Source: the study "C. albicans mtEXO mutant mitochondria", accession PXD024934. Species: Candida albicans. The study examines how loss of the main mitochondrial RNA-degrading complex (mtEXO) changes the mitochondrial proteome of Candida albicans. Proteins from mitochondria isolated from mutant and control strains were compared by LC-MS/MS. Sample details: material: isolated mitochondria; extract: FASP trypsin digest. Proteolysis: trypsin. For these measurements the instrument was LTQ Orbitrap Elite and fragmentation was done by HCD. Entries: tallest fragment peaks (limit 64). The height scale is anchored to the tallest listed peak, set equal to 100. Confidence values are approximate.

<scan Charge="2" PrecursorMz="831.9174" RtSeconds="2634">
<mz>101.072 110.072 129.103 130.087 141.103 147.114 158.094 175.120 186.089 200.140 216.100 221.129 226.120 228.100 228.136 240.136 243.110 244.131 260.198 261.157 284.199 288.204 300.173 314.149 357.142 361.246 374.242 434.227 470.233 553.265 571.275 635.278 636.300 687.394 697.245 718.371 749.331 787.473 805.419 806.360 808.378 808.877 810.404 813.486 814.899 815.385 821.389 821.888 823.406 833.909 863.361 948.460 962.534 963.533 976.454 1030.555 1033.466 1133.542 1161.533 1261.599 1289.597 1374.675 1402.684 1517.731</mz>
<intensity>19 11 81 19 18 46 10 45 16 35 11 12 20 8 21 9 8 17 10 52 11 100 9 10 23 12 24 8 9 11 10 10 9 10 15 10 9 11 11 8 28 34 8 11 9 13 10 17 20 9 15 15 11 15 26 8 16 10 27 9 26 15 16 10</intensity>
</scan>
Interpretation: TFDRDNGGIGQQLNK
Confidence in the match: 99%
Molecular formula: C69H111N23O25 | Theoretical neutral mass: 1661.8121 Da | Matched intensity: 45% | Bond coverage: 9 of 14 | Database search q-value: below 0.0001 | Protein's organism: Candida albicans | Residues the ladder does not order: T1-D5
Ion assignments: 101.072 imm(Q), 129.103 y1-H2O, 130.087 y1-NH3, 147.114 y1, 221.129 a2, 228.136 internal GGI, 244.131 y2-NH3, 261.157 y2, 314.149 internal GQQ, 374.242 y3, 635.278 b5, 636.300 b12-H2O++, 749.331 b6, 823.406 parent-NH3++, 863.361 b8, 948.460 a9, 976.454 b9, 1033.466 b10, 1133.542 a11, 1161.533 b11, 1261.599 a12, 1289.597 b12, 1374.675 a13, 1402.684 b13